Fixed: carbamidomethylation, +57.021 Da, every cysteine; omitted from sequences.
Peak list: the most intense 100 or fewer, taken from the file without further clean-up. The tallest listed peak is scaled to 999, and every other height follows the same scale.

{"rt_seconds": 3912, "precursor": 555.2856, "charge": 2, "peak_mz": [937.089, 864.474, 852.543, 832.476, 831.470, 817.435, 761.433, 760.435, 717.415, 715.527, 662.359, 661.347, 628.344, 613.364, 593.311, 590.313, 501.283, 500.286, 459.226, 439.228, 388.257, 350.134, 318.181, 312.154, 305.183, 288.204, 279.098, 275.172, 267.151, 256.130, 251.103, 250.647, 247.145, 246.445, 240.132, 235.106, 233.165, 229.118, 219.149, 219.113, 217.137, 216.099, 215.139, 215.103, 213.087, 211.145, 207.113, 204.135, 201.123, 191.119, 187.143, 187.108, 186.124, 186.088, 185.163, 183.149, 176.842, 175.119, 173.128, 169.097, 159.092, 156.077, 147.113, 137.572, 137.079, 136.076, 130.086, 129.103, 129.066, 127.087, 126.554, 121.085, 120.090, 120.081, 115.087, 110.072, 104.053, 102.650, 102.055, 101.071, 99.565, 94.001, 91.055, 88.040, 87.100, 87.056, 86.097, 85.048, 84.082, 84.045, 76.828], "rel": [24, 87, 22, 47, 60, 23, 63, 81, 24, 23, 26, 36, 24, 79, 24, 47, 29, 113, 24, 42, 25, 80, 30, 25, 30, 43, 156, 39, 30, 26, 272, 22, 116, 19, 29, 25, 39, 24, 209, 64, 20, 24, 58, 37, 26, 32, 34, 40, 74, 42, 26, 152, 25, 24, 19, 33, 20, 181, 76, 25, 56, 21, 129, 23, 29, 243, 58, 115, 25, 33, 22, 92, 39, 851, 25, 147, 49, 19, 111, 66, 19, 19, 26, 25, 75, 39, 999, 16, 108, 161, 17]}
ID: DYAFLPIDR (tentative, 55%); something unlisted (tentative, 45%)
Labelled peaks: y(1) = 175.12 | y(4) = 500.29 | y(4)(2+) = 250.65 | y(5) = 613.36 | y(6) = 760.44 | y(7) = 831.47 | b(2) = 279.10 | b(3) = 350.13 | a(1) = 88.04 | a(2) = 251.10 | internal-LP-CO = 183.15 | internal-AF-CO = 191.12 | internal-ID-CO = 201.12 | internal-YA-CO = 207.11 | internal-LP = 211.15 | internal-AF = 219.11 | internal-ID = 229.12 | internal-YA = 235.11 | imm L/I = 86.10 | imm F = 120.08 | imm Y = 136.08 | imm L/I M+1 = 87.10 | imm F M+1 = 121.09 | imm Y M+1 = 137.08 | y(6) M+1 = 761.43 | y(7) M+1 = 832.48

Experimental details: Enzyme: trypsin. Fragment ions were generated by HCD.